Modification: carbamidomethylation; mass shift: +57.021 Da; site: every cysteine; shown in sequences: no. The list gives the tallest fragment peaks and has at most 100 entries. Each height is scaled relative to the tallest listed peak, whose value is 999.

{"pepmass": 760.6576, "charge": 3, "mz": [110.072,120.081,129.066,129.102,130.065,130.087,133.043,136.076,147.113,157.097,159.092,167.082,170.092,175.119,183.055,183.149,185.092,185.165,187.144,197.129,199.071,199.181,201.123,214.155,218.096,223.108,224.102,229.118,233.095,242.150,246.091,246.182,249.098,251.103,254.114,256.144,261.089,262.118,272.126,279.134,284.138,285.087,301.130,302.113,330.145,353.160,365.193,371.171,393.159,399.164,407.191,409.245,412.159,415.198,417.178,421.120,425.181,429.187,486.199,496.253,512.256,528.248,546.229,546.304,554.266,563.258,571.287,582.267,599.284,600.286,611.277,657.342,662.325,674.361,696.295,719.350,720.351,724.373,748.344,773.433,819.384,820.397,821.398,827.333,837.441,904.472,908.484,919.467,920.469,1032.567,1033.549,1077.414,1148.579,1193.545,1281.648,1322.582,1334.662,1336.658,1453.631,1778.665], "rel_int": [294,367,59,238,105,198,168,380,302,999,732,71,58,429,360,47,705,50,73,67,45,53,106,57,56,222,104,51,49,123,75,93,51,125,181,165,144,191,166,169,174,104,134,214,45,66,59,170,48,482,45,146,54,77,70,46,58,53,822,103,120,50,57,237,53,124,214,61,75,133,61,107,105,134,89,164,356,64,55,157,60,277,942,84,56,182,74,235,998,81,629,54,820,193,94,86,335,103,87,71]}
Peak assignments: 147.113 y1, 246.182 y2, 409.245 y3, 546.304 y4, 674.361 y5, 773.433 y6, 904.472 y7, 1193.545 y9, 1322.582 y10, 1453.631 y11, 185.092 b2, 272.126 b3, 696.295 b6, 827.333 b7, 129.102 y1-H2O, 130.087 y1-NH3, 657.342 y5-NH3, 167.082 b2-H2O, 254.114 b3-H2O, 417.178 b4-H2O, 157.097 a2, 365.193 internal-VQH, 393.159 internal-FNM, 421.120 internal-MEC, 425.181 internal-YFN, 429.187 internal-QHY, 110.072 H immonium, 120.081 F immonium, 133.043 C(cam) immonium, 136.076 Y immonium
Candidate: SPSYFNMMECEMVQHYVK
Confidence: 99%
Could also be: none
Modified residues: only the fixed ones | Chemical formula: C99H146N24O30S4 | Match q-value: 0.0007 | Order taken from the database: S1-P2, Y4-N6, C10-E11

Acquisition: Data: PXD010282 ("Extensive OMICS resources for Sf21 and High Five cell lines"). Species listed for the study: Spodoptera frugiperda and Trichoplusia ni. Sample conditions: strain: Sf21; material: cells; extract: tryptic peptides, high pH reversed-phase prefractionated; method: MaxQuant Andromeda peak list, HCD FTMS. Peptides were generated by digestion with trypsin. These are deconvoluted peaks, so an ion of higher charge, the precursor included, can appear at its 1+ m/z.